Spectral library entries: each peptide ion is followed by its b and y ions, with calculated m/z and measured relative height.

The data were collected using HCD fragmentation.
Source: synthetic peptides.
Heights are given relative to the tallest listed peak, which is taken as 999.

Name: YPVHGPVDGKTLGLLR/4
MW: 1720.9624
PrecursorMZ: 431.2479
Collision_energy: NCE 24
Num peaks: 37
175.119 23 y1
249.129 14 b4++
261.123 15 b2
277.640 14 b5++
286.200 13 y5++
288.203 17 y2
324.866 7 y9+++
326.166 13 b6++
336.724 7 y6++
375.700 14 b7++
390.240 44 y11+++
400.771 10 y7++
401.287 19 y3
409.247 28 y12+++
422.228 17 b12+++
429.282 128 y8++
433.214 15 b8++
454.933 203 y13+++
458.309 164 y4
486.795 297 y9++
487.956 133 y14+++
497.251 27 b4
520.307 999 y15+++
525.772 17 b10++
536.330 60 y10++
554.272 33 b5
571.393 52 y5
576.296 6 b11++
584.856 46 y11++
613.367 136 y12++
672.440 70 y6
681.896 108 y13++
731.430 12 y14++
750.393 6 b7
857.557 6 y8
922.442 7 b9
972.584 14 y9

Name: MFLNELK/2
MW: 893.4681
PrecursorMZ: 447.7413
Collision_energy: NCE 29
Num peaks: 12
147.113 95 y1
260.197 227 y2
279.116 218 b2
308.687 3 y5++
382.221 27 y6++
389.239 72 y3
392.200 18 b3
503.282 289 y4
506.243 3 b4
616.366 999 y5
635.286 14 b5
763.435 836 y6

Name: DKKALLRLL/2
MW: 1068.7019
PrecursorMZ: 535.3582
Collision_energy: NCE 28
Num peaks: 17
132.102 41 y1
244.129 290 b2
245.186 23 y2
372.224 125 b3
401.287 78 y3
413.269 79 b7++
413.797 411 y7++
443.261 126 b4
469.811 126 b8++
477.845 937 y8++
514.371 203 y4
556.345 60 b5
627.455 337 y5
669.429 28 b6
698.492 999 y6
825.531 12 b7
826.587 654 y7

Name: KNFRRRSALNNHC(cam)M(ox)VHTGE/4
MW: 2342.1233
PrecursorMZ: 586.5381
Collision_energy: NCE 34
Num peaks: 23
148.060 550 y1
205.082 408 y2
306.130 468 y3
425.165 121 y7++
429.762 34 b6++
443.188 143 y4
443.189 143 y11+++
453.257 150 b11+++
493.695 122 y8++
498.943 326 b12+++
542.257 108 y5
547.912 46 y14+++
552.287 155 b13+++
601.299 422 b14+++
622.360 168 b10++
634.321 370 b15+++
679.382 999 b11++
680.008 538 b16+++
689.292 124 y6
732.697 62 b18+++
747.911 166 b12++
849.323 203 y7
950.978 91 b15++

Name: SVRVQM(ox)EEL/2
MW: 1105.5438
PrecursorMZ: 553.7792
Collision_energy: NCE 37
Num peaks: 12
132.102 414 y1
187.108 126 b2
261.145 16 y2
285.672 239 b5++
343.209 435 b3
359.189 189 b6++
423.711 41 b7++
570.336 999 b5
717.371 401 b6
846.414 527 b7
920.451 40 y7
975.456 256 b8

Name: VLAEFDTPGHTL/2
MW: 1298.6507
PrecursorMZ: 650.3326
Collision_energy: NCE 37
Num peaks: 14
132.102 19 y1
213.160 967 b2
233.150 34 y2
284.197 242 b3
370.208 275 y3
413.239 48 b4
427.230 81 y4
524.283 999 y5
625.330 256 y6
740.357 107 y7
887.426 152 y8
1016.468 70 y9
1087.505 138 y10
1200.589 16 y11

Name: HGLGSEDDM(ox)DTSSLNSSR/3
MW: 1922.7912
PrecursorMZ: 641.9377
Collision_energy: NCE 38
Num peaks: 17
175.119 704 y1
195.088 443 b2
262.151 140 y2
308.172 183 b3
349.183 273 y3
365.193 155 b4
426.215 91 y8++
452.225 268 b5
463.226 535 y4
576.310 391 y5
581.268 324 b6
663.342 722 y6
696.295 193 b7
750.374 999 y7
811.322 518 b8
851.422 378 y8
966.449 289 y9

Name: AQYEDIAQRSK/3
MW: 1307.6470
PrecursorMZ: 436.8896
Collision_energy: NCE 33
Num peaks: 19
147.113 42 y1
200.103 392 b2
234.145 59 y2
259.656 14 y4++
295.174 109 y5++
351.716 167 y6++
363.166 17 b3
390.246 128 y3
409.230 189 y7++
473.751 195 y8++
518.305 359 y4
538.262 14 b9++
555.283 390 y9++
589.342 999 y5
607.236 12 b5
619.312 20 y10++
702.426 318 y6
817.453 601 y7
946.495 224 y8